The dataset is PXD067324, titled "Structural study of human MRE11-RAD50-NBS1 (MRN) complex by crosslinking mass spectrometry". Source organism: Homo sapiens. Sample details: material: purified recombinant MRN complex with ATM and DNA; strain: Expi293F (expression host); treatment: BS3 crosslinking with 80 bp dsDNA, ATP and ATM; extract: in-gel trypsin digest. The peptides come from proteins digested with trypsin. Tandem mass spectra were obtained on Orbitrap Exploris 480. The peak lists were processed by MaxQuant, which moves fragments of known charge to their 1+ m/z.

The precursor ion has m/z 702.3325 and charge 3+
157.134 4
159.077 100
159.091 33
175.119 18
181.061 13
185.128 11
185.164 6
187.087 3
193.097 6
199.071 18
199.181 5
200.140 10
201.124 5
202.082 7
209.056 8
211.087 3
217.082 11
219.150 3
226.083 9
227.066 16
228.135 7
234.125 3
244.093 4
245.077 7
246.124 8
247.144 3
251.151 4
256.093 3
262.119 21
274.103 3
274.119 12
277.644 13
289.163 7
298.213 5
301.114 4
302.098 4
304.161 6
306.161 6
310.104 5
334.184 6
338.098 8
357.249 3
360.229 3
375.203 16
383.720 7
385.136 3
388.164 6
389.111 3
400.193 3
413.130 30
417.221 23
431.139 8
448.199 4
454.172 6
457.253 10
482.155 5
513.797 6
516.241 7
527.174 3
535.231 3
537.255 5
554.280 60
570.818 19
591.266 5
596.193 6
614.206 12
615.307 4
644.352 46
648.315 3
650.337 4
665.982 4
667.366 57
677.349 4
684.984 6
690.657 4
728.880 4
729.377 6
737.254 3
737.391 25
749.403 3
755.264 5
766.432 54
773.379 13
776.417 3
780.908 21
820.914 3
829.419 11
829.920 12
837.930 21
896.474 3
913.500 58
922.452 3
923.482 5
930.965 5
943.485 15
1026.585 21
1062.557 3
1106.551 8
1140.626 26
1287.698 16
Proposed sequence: EDE[Carbamidomethyl]NSWFNLFVIHQNR
Assignment confidence: 70%
Measured neutral mass: 2103.976 Da
What each peak is:
  159.091 Imm-W
  175.119 y1
  200.140 internal-NL-CO
  202.082 internal-NS
  217.082 a2
  219.150 internal-FV-CO
  227.066 b2-H2O
  228.135 internal-NL
  234.125 internal-FN-CO
  245.077 b2
  246.124 internal-SW-CO
  247.144 internal-FV
  251.151 internal-IH
  262.119 internal-FN
  274.103 internal-DE[Carbamidomethyl]-CO
  274.119 internal-SW
  277.644 y4^2+
  289.163 y2
  301.114 internal-E[Carbamidomethyl]N
  302.098 internal-DE[Carbamidomethyl]
  334.184 y5^2+
  360.229 internal-LFV
  375.203 y6-NH3^2+
  383.720 y6^2+
  388.164 internal-NSW
  400.193 y3-NH3
  413.130 b3-H2O
  417.221 y3
  431.139 b3
  448.199 internal-WFN
  457.253 y7^2+
  513.797 y8^2+
  527.174 b4-H2O
  535.231 internal-NSWF
  537.255 y4-NH3
  554.280 y4
  570.818 y9^2+
  614.206 b5-H2O
  644.352 y10^2+
  650.337 y5-NH3
  667.366 y5
  728.880 y11-NH3^2+
  729.377 y11-NH3^2+ isotope
  737.391 y11^2+
  749.403 y6-NH3
  766.432 y6
  780.908 y12^2+
  829.419 y13-NH3^2+
  829.920 y13-NH3^2+ isotope
  837.930 y13^2+
  896.474 y7-NH3
  913.500 y7
  922.452 y14-NH3^2+
  930.965 y14^2+
  1026.585 y8
  1140.626 y9
  1287.698 y10